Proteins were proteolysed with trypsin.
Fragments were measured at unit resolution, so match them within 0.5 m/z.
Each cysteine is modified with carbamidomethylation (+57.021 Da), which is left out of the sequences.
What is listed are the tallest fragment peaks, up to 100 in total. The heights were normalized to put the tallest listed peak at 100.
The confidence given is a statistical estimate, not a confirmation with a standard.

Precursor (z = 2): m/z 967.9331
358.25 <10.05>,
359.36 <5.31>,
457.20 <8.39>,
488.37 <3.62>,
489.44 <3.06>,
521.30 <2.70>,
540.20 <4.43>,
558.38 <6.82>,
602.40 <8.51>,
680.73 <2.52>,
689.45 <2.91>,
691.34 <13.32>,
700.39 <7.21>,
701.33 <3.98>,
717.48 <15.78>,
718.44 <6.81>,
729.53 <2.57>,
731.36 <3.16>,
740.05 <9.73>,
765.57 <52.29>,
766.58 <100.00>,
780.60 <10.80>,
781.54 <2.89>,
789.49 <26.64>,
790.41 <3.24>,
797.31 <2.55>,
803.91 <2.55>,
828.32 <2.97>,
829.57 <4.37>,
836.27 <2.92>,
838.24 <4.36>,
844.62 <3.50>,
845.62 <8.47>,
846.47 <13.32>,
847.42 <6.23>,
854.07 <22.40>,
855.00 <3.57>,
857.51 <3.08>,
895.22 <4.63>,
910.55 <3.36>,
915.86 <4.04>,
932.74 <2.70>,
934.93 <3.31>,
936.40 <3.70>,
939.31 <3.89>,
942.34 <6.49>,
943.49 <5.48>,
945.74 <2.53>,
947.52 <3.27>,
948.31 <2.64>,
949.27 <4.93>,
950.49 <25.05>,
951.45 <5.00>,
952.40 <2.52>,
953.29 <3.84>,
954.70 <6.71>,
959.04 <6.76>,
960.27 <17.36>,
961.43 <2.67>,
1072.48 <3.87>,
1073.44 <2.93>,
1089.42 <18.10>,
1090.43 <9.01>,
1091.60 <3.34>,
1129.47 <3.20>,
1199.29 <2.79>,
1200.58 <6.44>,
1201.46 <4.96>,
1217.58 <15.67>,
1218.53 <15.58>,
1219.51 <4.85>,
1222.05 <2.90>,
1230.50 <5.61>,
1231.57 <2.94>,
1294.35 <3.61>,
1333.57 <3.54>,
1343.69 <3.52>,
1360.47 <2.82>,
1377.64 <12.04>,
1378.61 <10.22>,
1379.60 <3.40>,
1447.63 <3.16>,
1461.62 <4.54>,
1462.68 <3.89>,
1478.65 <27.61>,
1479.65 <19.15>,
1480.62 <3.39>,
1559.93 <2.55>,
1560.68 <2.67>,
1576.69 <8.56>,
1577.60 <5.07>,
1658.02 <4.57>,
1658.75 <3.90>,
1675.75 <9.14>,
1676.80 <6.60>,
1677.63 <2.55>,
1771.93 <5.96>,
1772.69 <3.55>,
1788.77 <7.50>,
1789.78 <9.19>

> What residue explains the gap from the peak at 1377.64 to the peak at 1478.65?
The gap comes to 101.01. The residue that fits is threonine (T), residue mass 101.05.

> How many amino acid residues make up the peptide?
Number of residues: 16.

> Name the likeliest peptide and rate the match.
DIEVTCQENEDNEVIK [very high]

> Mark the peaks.
359.36: y3; 488.37: y4; 602.40: y5; 717.48: y6; 1217.58: y10; 1377.64: y11; 689.45: y11^2+; 1478.65: y12; 740.05: y12^2+; 789.49: y13^2+; 854.07: y14^2+; 910.55: y15^2+; 358.25: b3; 457.20: b4; 558.38: b5; 1333.57: b11; 1447.63: b12; 1576.69: b13; 1675.75: b14; 1788.77: b15; 1461.62: y12-17; 1560.68: y13-17; 780.60: y13-18^2+; 1658.75: b14-17; 846.47: y7 or b7; 1089.42: b9 or y9; 959.04: precursor-18^2+; 1378.61: y11 iso1; 1462.68: y12-17 iso1; 1479.65: y12 iso1; 1577.60: b13 iso1; 1676.80: b14 iso1; 1789.78: b15 iso1

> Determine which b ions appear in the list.
b3, b4, b5, b11, b12, b13, b14 and b15.

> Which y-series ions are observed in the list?
y3, y4, y5, y6, y10, y11, y12, y13, y14 and y15.

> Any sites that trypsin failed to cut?
There are none.

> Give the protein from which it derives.
Microtubule-associated protein RP/EB family member 3 (CGI_10003169, K1QJL6), residues 302 to 317 (not unique: other genes encoding it, 8).